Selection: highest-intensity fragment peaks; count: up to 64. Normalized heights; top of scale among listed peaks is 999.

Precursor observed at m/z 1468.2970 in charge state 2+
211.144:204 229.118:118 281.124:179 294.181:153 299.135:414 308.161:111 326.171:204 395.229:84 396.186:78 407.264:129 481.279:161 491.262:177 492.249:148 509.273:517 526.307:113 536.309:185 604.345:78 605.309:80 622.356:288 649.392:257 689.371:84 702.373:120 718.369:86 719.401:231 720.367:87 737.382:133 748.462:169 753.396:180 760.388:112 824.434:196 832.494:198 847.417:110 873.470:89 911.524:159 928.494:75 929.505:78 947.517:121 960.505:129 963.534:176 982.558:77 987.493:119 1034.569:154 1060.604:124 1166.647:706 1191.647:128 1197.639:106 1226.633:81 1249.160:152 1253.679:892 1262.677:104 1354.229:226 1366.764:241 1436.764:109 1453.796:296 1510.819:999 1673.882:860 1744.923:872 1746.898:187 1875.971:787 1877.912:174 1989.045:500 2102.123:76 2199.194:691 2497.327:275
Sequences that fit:
- EVPLPSNPILMAYGSISPSAYVLEIFK (confidence 0.90)
PTMs: none; Calculated mass: 2934.5453 Da; Bond coverage: 21 of 26; Taxon: Homo sapiens; Stretches of unproven order: E1-V2, S6-N7, P18-S19, L23-E24, F26-K27
Labelled peaks:
211.144 204 PL internal
229.118 118 b2
281.124 179 PSN-H2O internal
294.181 153 y2
299.135 414 PSN internal
308.161 111 b3-H2O
326.171 204 b3
395.229 84 PLPS internal
396.186 78 PSNP internal
407.264 129 y3
481.279 161 unknown
491.262 177 unknown
492.249 148 unknown
509.273 517 PLPSN internal
526.307 113 PILMA internal
536.309 185 b5
604.345 78 unknown
605.309 80 unknown
622.356 288 PSNPIL internal
649.392 257 y5
689.371 84 PILMAY internal
702.373 120 unknown
718.369 86 unknown
719.401 231 unknown
720.367 87 unknown
737.382 133 b7
748.462 169 y6
753.396 180 unknown
760.388 112 unknown
824.434 196 unknown
832.494 198 unknown
847.417 110 unknown
873.470 89 unknown
911.524 159 y7
928.494 75 unknown
929.505 78 b9-H2O
947.517 121 b9
960.505 129 unknown
963.534 176 unknown
982.558 77 y8
987.493 119 unknown
1034.569 154 unknown
1060.604 124 b10
1166.647 706 y10
1191.647 128 b11
1197.639 106 unknown
1226.633 81 unknown
1249.160 152 y23++
1253.679 892 y11
1262.677 104 b12
1354.229 226 y25++
1366.764 241 y12
1436.764 109 y13-NH3
1453.796 296 y13
1510.819 999 y14
1673.882 860 y15
1744.923 872 y16
1746.898 187 unknown
1875.971 787 y17
1877.912 174 unknown
1989.045 500 y18
2102.123 76 y19
2199.194 691 y20
2497.327 275 y23

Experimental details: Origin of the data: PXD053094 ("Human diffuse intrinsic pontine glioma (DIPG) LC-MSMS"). Source organism: Homo sapiens. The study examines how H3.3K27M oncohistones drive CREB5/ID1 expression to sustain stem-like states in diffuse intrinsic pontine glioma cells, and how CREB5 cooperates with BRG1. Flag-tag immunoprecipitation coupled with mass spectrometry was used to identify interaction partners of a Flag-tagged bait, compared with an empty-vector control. Conditions of this sample: material: anti-Flag immunoprecipitate from whole-cell lysate; extract: Flag affinity pull-down, SDS-PAGE gel bands. The peptides result from digestion with trypsin. How were the spectra acquired? On Q Exactive HF, using HCD.